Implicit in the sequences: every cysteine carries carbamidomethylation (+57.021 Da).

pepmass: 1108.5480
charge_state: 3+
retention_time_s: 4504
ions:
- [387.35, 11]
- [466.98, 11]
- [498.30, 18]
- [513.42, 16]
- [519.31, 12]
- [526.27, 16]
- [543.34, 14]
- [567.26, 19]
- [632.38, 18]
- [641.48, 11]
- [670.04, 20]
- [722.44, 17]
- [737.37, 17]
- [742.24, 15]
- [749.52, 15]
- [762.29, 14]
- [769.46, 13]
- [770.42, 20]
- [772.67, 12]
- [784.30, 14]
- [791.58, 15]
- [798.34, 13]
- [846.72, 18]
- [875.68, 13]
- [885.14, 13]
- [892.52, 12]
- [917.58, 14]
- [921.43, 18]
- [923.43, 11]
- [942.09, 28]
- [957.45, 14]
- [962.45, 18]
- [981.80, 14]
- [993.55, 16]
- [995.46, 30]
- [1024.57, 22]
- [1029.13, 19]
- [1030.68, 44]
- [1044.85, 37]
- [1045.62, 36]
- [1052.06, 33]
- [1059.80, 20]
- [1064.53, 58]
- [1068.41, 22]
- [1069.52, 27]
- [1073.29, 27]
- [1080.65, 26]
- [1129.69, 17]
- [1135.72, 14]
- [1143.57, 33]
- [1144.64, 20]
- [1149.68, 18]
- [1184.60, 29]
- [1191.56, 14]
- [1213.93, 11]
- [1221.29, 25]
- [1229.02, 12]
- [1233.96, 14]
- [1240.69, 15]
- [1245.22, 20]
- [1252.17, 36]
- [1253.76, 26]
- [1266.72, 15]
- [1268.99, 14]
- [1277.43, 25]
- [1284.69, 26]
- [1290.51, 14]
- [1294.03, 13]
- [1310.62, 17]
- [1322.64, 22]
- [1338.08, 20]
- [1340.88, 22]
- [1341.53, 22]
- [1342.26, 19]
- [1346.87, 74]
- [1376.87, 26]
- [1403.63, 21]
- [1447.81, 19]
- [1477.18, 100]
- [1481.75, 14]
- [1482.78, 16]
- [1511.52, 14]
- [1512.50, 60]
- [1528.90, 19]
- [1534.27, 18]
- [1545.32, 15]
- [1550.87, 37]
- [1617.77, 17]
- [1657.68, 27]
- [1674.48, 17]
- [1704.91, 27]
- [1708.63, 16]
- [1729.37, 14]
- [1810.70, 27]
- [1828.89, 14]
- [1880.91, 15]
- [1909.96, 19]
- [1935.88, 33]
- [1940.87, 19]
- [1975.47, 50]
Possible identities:
1. NGVTVVAEGANMPTTTDATMEFINAGVLFAPGK (confidence 0.90)
Modifications: none
Monoisotopic mass: 3322.6214 Da
Mass error: +0.2 ppm
Share of listed intensity explained: 23%
Neutral mass: 3322.622 Da
Peaks accounted for:
519.31: y5
632.38: y6
641.48: b7
770.42: b8
772.67: b16²⁺
981.80: b20²⁺
995.46: b11-NH3
1069.52: y11-NH3
1143.57: b12
1144.64: b12 13C
1213.93: y23²⁺
1240.69: b13
1341.53: b14
1342.26: y26²⁺
1346.87: b27²⁺
1477.18: y29²⁺ or b29²⁺
1512.50: b30²⁺

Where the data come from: The biological material was derived from Trypanosoma cruzi Dm28c. Protease used: trypsin. The peptides were measured on LTQ Orbitrap XL ETD. Expect fragment mass errors of up to 0.5 m/z.